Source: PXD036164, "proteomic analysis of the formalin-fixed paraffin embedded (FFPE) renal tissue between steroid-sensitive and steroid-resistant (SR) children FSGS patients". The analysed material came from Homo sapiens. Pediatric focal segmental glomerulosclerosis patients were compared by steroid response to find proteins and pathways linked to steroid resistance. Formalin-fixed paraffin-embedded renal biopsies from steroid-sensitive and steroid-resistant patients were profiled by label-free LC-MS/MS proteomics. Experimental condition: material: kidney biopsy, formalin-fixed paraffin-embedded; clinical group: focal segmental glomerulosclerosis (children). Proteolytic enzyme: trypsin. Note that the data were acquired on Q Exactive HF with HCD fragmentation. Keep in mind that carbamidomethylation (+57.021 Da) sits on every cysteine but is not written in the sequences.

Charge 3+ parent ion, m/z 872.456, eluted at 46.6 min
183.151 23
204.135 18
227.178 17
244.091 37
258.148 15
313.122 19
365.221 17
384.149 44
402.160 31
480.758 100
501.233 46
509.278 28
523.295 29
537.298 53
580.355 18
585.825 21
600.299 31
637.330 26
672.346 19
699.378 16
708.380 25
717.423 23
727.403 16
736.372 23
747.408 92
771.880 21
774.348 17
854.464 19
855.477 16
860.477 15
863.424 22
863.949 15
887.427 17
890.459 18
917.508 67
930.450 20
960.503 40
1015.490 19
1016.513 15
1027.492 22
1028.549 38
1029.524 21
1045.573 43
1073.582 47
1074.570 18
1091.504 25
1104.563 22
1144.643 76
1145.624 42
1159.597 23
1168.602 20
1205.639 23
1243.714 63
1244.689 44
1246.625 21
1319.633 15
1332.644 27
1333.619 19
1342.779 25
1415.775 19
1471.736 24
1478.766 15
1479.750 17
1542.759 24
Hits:
* IRPGGVHQDLPLGLM(+15.99)DDIYQFSK | 90%
Modifications: oxidation on M15
Molecular formula: C117H183N31O35S
Monoisotopic mass: 2614.3214 Da
Intensity explained: 23%
Bond coverage: 8 of 22
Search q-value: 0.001
Species: Homo sapiens
Observed mass: 2614.346 Da
Specificity: one end was not made by the enzyme
Fragment ions: 480.758 = b9²⁺, 537.298 = b10²⁺, 1073.582 = b10, 960.503 = b9, 509.278 = y4, 1542.759 = y13, 717.423 = b7, 585.825 = b11²⁺, 771.880 = y13²⁺, 672.346 = y5, 1015.490 = y8, 580.355 = b6, 1478.766 = y13-CH4SO